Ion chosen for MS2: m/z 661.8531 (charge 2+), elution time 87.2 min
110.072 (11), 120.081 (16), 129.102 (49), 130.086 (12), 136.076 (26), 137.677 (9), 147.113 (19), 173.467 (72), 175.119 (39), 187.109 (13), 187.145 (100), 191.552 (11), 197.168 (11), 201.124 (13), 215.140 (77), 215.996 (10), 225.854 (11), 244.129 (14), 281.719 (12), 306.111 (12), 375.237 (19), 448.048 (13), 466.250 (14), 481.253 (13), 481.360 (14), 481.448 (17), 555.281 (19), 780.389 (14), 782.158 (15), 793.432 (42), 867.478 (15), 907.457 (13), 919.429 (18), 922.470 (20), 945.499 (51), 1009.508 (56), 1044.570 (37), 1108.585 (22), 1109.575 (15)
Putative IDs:
1. TLVSEGM[+15.9949]LTSLR 99%
PTMs: oxidation on M7; Chemical formula: C55H99N15O20S; Theoretical neutral mass: 1321.6912 Da; Precursor mass error: +0.4 ppm; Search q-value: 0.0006; Organism: Homo sapiens; Residues whose order the peaks leave open: T1-L2, G6-T9, S10-L11
Annotated peaks:
187.145,a2
215.140,b2
1009.508,y9
945.499,y9-CH4SO
793.432,y7
175.119,y1
1044.570,y10-CH4SO
1108.585,y10
922.470,y8
375.237,y3

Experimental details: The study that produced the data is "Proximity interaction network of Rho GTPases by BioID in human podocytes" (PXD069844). The biological source of the sample is Homo sapiens. The sample: material: immortalized podocytes, streptavidin pulldown; treatment: BioID bait Cdc42; genotype: wild type. Protease for the digest: trypsin. The mass spectrometer was Orbitrap Fusion.